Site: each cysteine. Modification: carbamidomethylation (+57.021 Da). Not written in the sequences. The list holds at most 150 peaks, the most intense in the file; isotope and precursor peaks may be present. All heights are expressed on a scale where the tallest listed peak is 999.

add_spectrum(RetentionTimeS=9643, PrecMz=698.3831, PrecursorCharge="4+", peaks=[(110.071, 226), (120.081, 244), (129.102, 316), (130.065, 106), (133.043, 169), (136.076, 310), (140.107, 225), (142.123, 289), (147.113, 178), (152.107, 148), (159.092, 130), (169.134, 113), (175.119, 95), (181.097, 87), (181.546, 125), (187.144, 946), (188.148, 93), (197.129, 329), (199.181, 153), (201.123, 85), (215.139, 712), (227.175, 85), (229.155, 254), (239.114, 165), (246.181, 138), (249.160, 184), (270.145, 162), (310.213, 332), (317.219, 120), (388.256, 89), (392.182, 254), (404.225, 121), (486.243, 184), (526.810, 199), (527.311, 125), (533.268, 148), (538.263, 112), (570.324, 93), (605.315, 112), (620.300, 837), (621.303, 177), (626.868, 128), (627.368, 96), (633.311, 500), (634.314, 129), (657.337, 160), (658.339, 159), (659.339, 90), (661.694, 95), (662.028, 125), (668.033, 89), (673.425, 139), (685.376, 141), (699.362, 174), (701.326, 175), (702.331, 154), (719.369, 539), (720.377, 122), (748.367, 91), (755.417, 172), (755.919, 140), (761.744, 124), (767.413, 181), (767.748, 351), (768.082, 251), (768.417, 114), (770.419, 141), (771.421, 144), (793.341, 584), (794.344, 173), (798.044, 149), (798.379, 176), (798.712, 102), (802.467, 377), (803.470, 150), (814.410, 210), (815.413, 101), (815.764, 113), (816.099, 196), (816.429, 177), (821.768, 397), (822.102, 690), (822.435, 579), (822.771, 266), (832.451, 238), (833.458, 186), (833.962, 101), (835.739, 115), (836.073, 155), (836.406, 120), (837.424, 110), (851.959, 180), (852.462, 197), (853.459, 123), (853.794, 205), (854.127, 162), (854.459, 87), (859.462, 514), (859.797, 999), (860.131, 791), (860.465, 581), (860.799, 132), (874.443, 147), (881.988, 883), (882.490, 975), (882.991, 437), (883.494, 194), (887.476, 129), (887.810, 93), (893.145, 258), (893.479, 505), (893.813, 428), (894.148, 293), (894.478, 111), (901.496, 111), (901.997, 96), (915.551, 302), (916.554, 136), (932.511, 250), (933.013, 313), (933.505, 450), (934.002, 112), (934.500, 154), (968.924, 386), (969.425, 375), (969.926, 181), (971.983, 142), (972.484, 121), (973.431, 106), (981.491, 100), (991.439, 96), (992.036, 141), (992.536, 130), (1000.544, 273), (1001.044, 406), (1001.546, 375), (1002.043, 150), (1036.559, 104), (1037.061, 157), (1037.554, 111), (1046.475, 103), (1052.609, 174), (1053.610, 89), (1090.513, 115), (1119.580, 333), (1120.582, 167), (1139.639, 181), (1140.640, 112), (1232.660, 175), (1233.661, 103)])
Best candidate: LTLYDIAHTPGVAADLSHIETK(+56.03)AAVK
Estimated confidence: 85%
Mods: propionylation on K22 | Elemental formula: C126H204N32O39 | Monoisotopic mass: 2789.4963 Da | Cleavages seen: 19 of 25 | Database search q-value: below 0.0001 | Source protein: Malate dehydrogenase, mitochondrial (MDH2, P40926) | Location: 53-78 | Species: Homo sapiens | Order not fixed by the main ion series: D5-I6, P10-V12, A13-D15, T21-K22
Explained peaks: 147.11 (y(1)); 246.18 (y(2)); 317.22 (y(3)); 388.26 (y(4)); 673.43 (y(6)); 802.47 (y(7)); 915.55 (y(8)); 1052.61 (y(9)); 526.81 (y(9)(2+)); 1139.64 (y(10)); 570.32 (y(10)(2+)); 626.87 (y(11)(2+)); 755.42 (y(14)(2+)); 881.99 (y(17)(2+)); 932.51 (y(18)(2+)); 1001.04 (y(19)(2+)); 1036.56 (y(20)(2+)); 767.41 (y(22)(3+)); 821.77 (y(23)(3+)); 859.46 (y(24)(3+)); 893.15 (y(25)(3+)); 215.14 (b(2)); 129.10 (y(1)-H2O); 229.16 (y(2)-NH3); 992.04 (y(19)-H2O(2+)); 197.13 (b(2)-H2O); 310.21 (b(3)-H2O); 187.14 (a(2)); 392.18 (internal LYD); 110.07 (immonium H); 136.08 (immonium Y); 188.15 (a(2) 13C); 527.31 (y(9)(2+) 13C); 627.37 (y(11)(2+) 13C); 755.92 (y(14)(2+) 13C); 767.75 (y(22)(3+) 13C); 768.08 (y(22)(3+) 13C2); 768.42 (y(22)(3+) 13C3); 803.47 (y(7) 13C); 822.10 (y(23)(3+) 13C); 822.44 (y(23)(3+) 13C2); 822.77 (y(23)(3+) 13C3); 859.80 (y(24)(3+) 13C); 860.13 (y(24)(3+) 13C2); 860.47 (y(24)(3+) 13C3); 882.49 (y(17)(2+) 13C); 882.99 (y(17)(2+) 13C2); 883.49 (y(17)(2+) 13C3); 893.48 (y(25)(3+) 13C); 893.81 (y(25)(3+) 13C2); 894.15 (y(25)(3+) 13C3); 916.55 (y(8) 13C); 933.01 (y(18)(2+) 13C); 992.54 (y(19)-H2O(2+) 13C); 1001.55 (y(19)(2+) 13C); 1002.04 (y(19)(2+) 13C2); 1037.06 (y(20)(2+) 13C); 1053.61 (y(9) 13C); 1140.64 (y(10) 13C)

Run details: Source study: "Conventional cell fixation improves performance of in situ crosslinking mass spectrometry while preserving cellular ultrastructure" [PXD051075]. Species in the dataset: Escherichia coli and Homo sapiens. The sample: strain: A549; material: cells; treatment: no fixation; dose: 1 mM labeling reagent; time: 30 min labeling; medium: Ham's F-12K with 10% FBS. Proteins were digested with trypsin. Acquired on Orbitrap Eclipse with HCD.